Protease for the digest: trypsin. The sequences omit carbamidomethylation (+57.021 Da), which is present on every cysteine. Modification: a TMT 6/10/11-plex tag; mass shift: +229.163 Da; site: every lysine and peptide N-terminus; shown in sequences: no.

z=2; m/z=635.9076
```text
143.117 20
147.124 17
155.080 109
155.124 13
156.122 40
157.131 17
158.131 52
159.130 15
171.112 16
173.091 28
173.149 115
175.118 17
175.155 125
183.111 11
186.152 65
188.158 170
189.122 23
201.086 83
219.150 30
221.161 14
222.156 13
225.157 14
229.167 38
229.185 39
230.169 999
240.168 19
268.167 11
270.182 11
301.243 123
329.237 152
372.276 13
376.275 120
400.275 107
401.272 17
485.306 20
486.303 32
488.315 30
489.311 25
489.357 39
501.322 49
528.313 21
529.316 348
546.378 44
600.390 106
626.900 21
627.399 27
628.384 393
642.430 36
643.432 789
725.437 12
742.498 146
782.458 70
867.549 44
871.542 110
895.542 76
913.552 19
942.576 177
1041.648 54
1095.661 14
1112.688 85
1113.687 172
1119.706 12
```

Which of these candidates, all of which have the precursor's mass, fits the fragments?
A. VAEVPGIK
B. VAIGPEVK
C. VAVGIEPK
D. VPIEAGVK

A fits best. Count the b and y ions that match: 14 for A, 6 for B, 6 for C and 4 for D.

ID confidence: 99%
Interpreted peaks: y1 at 376.275, y2 at 489.357, y3 at 546.378, y4 at 643.432, y5 at 742.498, y6 at 871.542, y7 at 942.576, b1 at 329.237, b2 at 400.275, b3 at 529.316, b4 at 628.384, b5 at 725.437, b6 at 782.458, b7 at 895.542, a1 at 301.243, a2 at 372.276, a3 at 501.322, a4 at 600.390, a7 at 867.549, precursor-18^2+ at 626.900, precursor-17^2+ at 627.399, GI-28 internal at 143.117, PG internal at 155.080, GI internal at 171.112, AE-28 internal at 173.091, AE internal at 201.086, whole tag at 230.169